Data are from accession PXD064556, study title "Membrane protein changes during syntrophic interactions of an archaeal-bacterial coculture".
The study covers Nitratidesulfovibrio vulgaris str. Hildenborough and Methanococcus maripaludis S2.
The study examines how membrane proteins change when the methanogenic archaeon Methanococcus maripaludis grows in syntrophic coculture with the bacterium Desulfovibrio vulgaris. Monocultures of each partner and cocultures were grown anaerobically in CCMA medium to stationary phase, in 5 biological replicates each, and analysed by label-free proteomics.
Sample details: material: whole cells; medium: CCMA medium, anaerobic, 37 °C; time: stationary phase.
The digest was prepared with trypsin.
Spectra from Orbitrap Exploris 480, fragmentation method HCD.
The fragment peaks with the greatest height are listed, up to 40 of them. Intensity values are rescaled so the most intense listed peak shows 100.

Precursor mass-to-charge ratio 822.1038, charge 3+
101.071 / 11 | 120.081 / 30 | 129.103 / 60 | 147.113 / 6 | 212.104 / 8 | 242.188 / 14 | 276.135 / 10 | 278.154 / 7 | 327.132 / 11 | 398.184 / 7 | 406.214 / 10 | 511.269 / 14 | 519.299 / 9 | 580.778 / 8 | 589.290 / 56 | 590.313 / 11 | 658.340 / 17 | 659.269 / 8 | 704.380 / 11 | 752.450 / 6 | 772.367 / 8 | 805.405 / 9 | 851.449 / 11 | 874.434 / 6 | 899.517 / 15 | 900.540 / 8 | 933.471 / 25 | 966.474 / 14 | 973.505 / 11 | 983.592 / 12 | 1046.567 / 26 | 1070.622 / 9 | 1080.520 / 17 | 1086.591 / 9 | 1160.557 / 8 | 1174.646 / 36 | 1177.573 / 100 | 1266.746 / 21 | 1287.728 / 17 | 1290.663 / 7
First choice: LKPGGWLFFQIPNDFNAIQMK
How sure: very strong
Chemical formula: C118H174N28O28S; Mass error: +5.0 ppm; Cleavages seen: 13 of 20; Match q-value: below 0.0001; Order taken from the database: L1-K2, P3-L7, F9-Q10, N16-A17
Assigned peaks: 147.113 [y1] | 278.154 [y2] | 406.214 [y3] | 519.299 [y4] | 704.380 [y6] | 851.449 [y7] | 966.474 [y8] | 1080.520 [y9] | 1177.573 [y10] | 589.290 [y10++] | 1290.663 [y11] | 242.188 [b2] | 752.450 [b7] | 899.517 [b8] | 1174.646 [b10] | 1287.728 [b11] | 973.505 [b17++] | 129.103 [y1-H2O] | 580.778 [y10-NH3++] | 212.104 [internal PN] | 276.135 [internal FQ] | 327.132 [internal PND] | 398.184 [internal PGGW] | 511.269 [internal PGGWL] | 658.340 [internal PGGWLF] | 101.071 [imm Q] | 120.081 [imm F]
Likely interfering peptide: SLGKLDEMVLLPVSPVVLSAELR (3+), giving 874.434 [b8] | 983.592 [y9] | 1070.622 [y10] | 1086.591 [b10] | 1266.746 [y12]